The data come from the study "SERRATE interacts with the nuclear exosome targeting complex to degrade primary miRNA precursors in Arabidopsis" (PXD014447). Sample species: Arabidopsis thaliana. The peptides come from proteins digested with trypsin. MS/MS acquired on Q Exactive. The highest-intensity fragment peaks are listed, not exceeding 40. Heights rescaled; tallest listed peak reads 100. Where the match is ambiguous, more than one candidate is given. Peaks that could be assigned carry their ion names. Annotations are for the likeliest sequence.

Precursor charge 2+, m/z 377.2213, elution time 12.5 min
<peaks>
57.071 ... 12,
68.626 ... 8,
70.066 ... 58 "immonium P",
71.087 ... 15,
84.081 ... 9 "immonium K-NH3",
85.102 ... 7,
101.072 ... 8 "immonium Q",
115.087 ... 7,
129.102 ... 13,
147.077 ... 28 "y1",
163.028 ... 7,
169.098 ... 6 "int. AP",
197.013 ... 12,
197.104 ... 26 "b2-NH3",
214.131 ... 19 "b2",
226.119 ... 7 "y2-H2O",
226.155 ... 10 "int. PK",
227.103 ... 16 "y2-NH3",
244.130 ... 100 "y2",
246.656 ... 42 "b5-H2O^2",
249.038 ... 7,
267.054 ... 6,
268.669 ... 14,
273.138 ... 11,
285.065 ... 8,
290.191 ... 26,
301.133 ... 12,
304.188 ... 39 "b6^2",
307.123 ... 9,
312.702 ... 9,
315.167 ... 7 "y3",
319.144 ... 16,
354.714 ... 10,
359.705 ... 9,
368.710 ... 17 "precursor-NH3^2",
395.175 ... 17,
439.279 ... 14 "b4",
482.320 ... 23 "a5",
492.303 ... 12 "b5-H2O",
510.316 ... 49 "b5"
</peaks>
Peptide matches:
* GRPKAPQ 90%
Modified residues: none
Calculated mass: 752.4293 Da
Error: -1.7 ppm
Intensity explained: 68%
Bonds covered: 4 of 6
Cleavage: one end was not made by the enzyme